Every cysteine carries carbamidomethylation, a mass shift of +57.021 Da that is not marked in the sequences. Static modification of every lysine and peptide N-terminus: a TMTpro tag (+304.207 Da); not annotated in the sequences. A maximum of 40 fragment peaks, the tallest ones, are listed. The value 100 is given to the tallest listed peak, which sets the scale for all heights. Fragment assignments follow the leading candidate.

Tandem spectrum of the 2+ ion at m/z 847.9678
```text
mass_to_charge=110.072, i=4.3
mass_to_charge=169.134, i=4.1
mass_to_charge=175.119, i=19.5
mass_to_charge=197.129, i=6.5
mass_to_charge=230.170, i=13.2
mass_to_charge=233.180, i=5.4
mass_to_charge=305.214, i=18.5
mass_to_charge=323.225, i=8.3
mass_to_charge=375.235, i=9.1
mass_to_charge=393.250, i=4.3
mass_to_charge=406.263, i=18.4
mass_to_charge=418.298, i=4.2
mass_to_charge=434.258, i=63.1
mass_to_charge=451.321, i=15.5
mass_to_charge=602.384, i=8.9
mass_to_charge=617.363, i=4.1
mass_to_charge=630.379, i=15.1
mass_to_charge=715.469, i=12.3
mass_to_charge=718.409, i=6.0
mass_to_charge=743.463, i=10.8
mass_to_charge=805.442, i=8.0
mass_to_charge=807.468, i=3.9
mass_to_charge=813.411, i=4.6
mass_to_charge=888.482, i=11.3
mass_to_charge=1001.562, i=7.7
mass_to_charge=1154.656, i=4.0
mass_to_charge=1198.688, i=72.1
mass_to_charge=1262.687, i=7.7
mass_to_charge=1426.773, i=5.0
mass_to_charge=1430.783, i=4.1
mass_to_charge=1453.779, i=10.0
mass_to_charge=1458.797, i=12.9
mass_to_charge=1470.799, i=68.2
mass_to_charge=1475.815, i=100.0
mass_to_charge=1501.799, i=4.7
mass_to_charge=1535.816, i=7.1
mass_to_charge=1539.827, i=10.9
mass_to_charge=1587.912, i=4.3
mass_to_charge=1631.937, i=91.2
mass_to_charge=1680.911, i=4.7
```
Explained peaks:
- 175.119: y1 +R
- 375.235: y3 +TV
- 617.363: y5 +LE
- 718.409: y6 +T
- 805.442: y7 +S
- 434.258: b1 +E
- 630.379: b3 +PV
- 743.463: b4 +I
- 888.482: y8-CH4SO
- 1001.562: y9-CH4SO
- 406.263: a1
- 602.384: a3
- 715.469: a4
- 305.214: cleaved tag
Ranking:
1. EPVIM[+15.9949]STLETVR	99%
Modified residues: oxidation on M5; Theoretical neutral mass: 1693.9245 Da; Mass error: -2.0 ppm; Cleavages seen: 8 of 11; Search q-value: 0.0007; Source protein: Dystrophin (DMD, P11532); Organism: Homo sapiens; Precursor neutral mass: 1693.921 Da

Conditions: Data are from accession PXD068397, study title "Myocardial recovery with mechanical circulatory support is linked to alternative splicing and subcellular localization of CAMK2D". Taxonomy: Homo sapiens. The digesting enzyme was trypsin. Data were collected on Q Exactive HF-X. Fragment m/z values are singly charged equivalents where a charge could be assigned, and as recorded otherwise.